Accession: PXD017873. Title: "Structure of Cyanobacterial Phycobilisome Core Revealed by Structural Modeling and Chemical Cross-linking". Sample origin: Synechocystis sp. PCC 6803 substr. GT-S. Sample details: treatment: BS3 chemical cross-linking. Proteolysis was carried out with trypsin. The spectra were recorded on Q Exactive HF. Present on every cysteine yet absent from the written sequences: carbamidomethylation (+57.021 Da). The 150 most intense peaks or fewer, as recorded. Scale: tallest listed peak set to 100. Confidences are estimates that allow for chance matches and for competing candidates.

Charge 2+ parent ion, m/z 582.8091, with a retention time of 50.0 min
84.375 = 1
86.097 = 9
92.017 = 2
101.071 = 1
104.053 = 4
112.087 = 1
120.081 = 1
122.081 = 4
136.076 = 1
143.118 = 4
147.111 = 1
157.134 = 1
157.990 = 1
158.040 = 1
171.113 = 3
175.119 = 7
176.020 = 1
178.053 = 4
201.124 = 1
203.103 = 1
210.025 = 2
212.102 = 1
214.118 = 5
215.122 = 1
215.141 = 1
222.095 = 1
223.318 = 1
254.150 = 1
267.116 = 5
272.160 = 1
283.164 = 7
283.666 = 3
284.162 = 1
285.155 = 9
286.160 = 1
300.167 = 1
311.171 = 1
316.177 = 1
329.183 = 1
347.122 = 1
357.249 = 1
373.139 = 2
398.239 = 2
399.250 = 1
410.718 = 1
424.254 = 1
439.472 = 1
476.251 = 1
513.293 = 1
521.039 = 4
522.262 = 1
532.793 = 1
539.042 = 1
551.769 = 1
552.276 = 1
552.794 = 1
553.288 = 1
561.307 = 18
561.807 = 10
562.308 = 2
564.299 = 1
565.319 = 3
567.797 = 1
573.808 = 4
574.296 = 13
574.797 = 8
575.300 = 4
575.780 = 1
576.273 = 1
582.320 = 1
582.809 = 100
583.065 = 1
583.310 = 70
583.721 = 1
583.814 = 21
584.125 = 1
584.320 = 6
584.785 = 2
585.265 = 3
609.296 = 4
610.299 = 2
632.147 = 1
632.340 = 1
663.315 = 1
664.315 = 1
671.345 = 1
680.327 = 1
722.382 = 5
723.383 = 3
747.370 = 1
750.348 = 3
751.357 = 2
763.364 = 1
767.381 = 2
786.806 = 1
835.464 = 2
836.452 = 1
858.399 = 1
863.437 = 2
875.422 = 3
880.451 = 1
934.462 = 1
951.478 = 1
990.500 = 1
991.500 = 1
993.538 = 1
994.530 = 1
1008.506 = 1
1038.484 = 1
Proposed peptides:
1) [Carbamyl]-GLALSDSFRR (prob. 85%)
Explained intensity: 67%
Cleavages seen: 6 of 9
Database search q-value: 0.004
From protein: Photosystem I-associated linker protein CpcL (cpcL, P74625)
Protein positions: 85-94
Species: Synechocystis sp.
Neutral mass: 1163.604 Da
Order not shown by the fragments: S5-D6, S7-R9
Labelled peaks:
86.097,immonium L/I
112.087,immonium R-NH3
120.081,immonium F
175.119,y1
214.118,b2
215.122,b2 13C
254.150,ALS-H2O internal
272.160,ALS internal
285.155,b3
286.160,b3 13C
398.239,b4
476.251,y8++
532.793,y9++
565.319,y4
573.808,precursor-H2O++
574.296,precursor-NH3++
574.797,precursor-NH3++ 13C
575.300,precursor-NH3++ 13C2
582.809,precursor++
583.310,precursor++ 13C
583.814,precursor++ 13C2
584.320,precursor++ 13C3
663.315,y5-NH3
750.348,y6-NH3
751.357,y6-NH3 13C
767.381,y6
863.437,y7-NH3
880.451,y7
934.462,y8-NH3
990.500,b9
991.500,b9 13C